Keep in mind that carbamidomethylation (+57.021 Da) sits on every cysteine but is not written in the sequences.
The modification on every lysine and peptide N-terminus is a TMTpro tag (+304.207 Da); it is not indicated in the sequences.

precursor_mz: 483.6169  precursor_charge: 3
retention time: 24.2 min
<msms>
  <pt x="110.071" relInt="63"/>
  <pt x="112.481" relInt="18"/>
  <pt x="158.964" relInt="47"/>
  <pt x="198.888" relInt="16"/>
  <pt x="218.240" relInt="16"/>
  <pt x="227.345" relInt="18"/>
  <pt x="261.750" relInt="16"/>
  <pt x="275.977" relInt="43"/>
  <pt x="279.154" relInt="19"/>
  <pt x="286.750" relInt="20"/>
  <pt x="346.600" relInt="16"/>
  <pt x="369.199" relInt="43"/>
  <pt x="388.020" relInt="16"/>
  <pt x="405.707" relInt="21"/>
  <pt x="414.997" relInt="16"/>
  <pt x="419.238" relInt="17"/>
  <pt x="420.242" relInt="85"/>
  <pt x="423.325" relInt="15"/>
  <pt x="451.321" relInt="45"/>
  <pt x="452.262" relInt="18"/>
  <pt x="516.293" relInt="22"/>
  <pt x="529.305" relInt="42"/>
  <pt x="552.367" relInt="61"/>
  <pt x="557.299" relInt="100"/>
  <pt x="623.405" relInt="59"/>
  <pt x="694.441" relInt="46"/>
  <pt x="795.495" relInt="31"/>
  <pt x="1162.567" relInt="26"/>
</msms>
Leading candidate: DHPTAATK, probability 99%
Modified residues: only the fixed ones
Theoretical neutral mass: 1447.8280 Da
Matched intensity: 62%
Bond coverage: 7 of 7
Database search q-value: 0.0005
Source protein: Pyruvate carboxylase, mitochondrial (Pc, P52873)
Order not fixed by the main ion series: none
Assignments: b2 = 557.299, b1 = 420.242, imm H = 110.071, y2 = 552.367, y3 = 623.405, y4 = 694.441, y1 = 451.321, b4-H2O++ = 369.199, a2 = 529.305, y5 = 795.495, b2++ = 279.154

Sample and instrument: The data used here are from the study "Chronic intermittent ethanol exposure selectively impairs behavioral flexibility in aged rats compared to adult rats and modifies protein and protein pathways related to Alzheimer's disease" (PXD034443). The biological source of the sample is Rattus norvegicus. Sample conditions: material: hippocampus; time: young adult (8 weeks old at start); tmt mix: ethanol gavage and water gavage rats; fraction: 22. Digestion enzyme: trypsin. Instrument = Q Exactive HF.